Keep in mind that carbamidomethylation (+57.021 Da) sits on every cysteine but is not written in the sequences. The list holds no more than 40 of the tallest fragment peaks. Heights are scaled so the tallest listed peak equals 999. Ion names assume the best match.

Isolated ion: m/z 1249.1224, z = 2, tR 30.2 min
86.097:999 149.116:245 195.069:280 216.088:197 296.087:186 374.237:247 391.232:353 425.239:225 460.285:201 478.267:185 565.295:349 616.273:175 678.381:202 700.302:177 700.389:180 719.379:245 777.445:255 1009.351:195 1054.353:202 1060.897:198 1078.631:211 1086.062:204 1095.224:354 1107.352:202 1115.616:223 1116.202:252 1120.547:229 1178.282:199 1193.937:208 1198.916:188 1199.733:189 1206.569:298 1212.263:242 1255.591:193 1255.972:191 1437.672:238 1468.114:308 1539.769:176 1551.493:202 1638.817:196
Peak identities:
391.232 y(3)
478.267 y(4)
565.295 y(5)
678.381 y(6)
777.445 y(7)
374.237 b(3)
86.097 Imm-L/I
Candidate peptides: {"LFINEENVNEFLEEVLSSPFK": 0.90}
Formula: C115H173N25O37 | Precursor mass error: -4.9 ppm | Bonds covered: 6 of 20 | Neutral mass: 2496.230 Da

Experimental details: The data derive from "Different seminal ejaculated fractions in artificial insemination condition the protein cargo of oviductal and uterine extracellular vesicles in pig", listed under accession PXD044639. The sample was obtained from Sus scrofa domesticus. Conditions of this sample: strain: Large White x Landrace crossbred sows; time: day 6 after onset of estrus or insemination; method: Agilent 6550 Q-TOF, reversed-phase C18, positive ESI, auto MS/MS. Protease: trypsin. These are CID spectra.